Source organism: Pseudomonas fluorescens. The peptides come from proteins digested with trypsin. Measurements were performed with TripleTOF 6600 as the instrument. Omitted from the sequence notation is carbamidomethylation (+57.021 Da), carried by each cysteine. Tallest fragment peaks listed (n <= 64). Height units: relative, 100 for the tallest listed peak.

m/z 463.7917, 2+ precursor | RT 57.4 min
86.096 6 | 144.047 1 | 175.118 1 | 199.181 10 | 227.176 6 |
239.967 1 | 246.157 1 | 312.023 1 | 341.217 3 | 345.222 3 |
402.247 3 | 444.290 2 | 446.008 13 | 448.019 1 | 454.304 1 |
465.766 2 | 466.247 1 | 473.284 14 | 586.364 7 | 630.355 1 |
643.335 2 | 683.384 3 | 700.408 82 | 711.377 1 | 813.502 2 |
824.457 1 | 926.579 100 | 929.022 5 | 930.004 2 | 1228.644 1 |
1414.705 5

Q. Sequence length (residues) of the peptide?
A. Residue count: 8.

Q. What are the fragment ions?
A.
- y(1) +R, 175.118
- y(3) +VQ, 402.247
- y(4) +A, 473.284
- y(5) +L, 586.364
- y(6) +N, 700.408
- y(7) +I, 813.502
- b(2) +LI, 227.176
- b(3) +N, 341.217
- b(4) +L, 454.304
- y(6)-NH3, 683.384
- a(2), 199.181
- precursor, 926.579
- immonium L/I, 86.096

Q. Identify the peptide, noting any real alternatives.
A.
  LINLAVQR [99%]

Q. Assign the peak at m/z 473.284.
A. The signal at m/z 473.284 corresponds to y(4), namely the last 4 residues (AVQR), charge 1+.

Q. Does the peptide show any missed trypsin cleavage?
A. Missed cleavages: none.

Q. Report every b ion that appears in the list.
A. b2, b3 and b4.